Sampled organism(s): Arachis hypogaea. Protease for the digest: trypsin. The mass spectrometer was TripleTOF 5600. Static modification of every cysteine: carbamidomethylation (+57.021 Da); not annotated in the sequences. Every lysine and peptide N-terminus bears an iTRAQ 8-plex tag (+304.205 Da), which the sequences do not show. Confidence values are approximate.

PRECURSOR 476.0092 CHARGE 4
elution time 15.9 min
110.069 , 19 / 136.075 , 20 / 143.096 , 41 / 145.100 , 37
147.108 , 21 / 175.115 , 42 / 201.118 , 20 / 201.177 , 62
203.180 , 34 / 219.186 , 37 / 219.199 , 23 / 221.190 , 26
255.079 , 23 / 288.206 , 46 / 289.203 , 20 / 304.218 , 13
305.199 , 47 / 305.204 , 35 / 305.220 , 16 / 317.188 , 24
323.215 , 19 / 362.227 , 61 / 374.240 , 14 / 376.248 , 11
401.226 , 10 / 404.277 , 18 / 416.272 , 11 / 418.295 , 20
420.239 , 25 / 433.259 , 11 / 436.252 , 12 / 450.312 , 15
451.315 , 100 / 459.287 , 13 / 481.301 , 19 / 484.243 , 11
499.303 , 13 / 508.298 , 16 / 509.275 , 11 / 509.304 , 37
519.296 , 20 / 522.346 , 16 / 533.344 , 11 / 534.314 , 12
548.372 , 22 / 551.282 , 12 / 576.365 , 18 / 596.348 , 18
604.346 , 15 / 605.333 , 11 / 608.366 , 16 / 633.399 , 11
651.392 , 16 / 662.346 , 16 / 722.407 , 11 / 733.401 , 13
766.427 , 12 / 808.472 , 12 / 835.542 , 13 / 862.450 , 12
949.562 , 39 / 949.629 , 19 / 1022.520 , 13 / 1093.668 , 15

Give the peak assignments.
y(1): 451.315
y(2): 522.346
y(3): 651.392
y(4): 766.427
b(1): 362.227
b(2): 509.304
b(3): 608.366
b(4): 722.407
b(7): 1022.520
y(3)-H2O: 633.399
a(2): 481.301

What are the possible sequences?
GFVNEGNLDEAK
Confidence: firm

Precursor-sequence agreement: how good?
Theoretical m/z 476.0111; mass error -3.9 ppm.